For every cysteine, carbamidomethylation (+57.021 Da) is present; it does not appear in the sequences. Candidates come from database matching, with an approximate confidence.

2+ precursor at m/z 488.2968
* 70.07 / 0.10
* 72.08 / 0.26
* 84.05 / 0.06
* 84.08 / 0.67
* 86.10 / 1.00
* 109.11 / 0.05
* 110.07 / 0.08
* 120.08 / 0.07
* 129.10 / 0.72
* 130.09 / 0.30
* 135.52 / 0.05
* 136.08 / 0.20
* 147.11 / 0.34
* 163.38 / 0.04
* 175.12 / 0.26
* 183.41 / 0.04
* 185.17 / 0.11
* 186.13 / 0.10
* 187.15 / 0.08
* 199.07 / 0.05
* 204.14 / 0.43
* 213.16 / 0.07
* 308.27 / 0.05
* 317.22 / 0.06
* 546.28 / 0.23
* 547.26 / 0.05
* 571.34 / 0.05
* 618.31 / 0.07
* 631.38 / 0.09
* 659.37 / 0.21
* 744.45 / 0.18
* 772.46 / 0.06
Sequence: [Acetyl]-FN[Deamidated]LKILGK (0.98)
Elemental formula: C47H78N10O12; Theoretical neutral mass: 974.5801 Da; Mass error: -1.0 ppm; Explained intensity: 70%; Observed mass: 974.579 Da; Residues the ladder does not order: F1-K4
Explained peaks:
84.08: imm K-NH3
86.10: imm L/I
120.08: imm F
129.10: y_1-H2O
130.09: y_1-NH3
147.11: y_1
186.13: y_2-H2O
204.14: y_2
317.22: y_3
546.28: b_4
631.38: a_5
659.37: b_5
772.46: b_6

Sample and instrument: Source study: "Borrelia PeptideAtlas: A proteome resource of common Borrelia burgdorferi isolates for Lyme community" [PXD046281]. Biological source: Borreliella burgdorferi. The sample: strain: B31; time: stationary phase; method: Q Exactive.